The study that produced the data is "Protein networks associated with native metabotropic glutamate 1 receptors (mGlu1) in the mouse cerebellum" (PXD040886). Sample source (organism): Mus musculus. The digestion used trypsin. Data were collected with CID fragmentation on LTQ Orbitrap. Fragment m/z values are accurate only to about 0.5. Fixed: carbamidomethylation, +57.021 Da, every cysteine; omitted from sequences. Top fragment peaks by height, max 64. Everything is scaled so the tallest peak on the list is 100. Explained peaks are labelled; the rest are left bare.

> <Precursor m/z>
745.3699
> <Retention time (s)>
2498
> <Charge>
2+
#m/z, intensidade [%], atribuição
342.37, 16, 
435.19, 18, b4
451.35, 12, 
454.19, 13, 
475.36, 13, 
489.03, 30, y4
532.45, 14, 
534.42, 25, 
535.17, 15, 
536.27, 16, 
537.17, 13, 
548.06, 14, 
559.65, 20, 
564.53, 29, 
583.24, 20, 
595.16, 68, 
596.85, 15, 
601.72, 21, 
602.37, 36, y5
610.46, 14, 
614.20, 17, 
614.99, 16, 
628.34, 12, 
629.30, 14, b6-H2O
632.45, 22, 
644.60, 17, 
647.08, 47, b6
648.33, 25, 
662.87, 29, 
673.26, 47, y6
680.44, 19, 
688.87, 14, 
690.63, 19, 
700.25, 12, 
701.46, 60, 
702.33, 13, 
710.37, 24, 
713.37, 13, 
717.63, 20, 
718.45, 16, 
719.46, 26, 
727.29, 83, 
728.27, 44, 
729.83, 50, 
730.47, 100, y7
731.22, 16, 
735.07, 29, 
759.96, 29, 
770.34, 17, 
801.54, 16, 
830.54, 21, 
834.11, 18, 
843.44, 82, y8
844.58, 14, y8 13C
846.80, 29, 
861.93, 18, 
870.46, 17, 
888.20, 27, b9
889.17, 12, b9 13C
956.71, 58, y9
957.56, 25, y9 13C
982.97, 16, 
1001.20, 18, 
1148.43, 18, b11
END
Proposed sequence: M[Oxidation]DGDVIIGALFSVH
Estimated confidence: very high, 99%
Next best: none in contention
Modified residues: oxidation on M1 | Mass error: -2.0 ppm | Share of listed intensity explained: 32% | Measured neutral mass: 1488.725 Da | Peptide ends: one end was not made by the enzyme | Stretches of unproven order: M1-D4, S12-H14